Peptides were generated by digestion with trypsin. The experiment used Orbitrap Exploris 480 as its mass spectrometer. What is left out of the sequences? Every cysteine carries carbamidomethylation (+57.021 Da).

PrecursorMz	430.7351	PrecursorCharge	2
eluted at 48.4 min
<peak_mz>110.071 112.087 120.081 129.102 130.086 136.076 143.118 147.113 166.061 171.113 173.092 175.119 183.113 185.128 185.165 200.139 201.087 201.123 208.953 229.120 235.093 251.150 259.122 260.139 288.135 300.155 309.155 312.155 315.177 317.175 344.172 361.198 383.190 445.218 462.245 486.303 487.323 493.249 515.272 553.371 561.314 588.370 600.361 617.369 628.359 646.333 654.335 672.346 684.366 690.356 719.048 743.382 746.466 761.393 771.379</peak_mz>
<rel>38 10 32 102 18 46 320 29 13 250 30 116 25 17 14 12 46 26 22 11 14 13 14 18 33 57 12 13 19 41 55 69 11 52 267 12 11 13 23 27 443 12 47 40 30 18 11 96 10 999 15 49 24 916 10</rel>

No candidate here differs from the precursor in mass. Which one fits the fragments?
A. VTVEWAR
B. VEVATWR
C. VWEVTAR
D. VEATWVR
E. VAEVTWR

Candidate E: VAEVTWR. Matched b and y ions: 3 for A, 5 for B, 2 for C, 5 for D and 8 for E.

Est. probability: 0.99
Fragment assignments: 175.119: y1, 361.198: y2, 462.245: y3, 561.314: y4, 690.356: y5, 761.393: y6, 171.113: b2, 300.155: b3, 344.172: y2-NH3, 445.218: y3-NH3, 672.346: y5-H2O, 743.382: y6-H2O, 143.118: a2, 173.092: int. AE-CO, 183.113: int. VT-H2O, 201.087: int. AE, 201.123: int. VT, 229.120: int. EV, 260.139: int. TW-CO, 288.135: int. TW, 112.087: imm(R-NH3)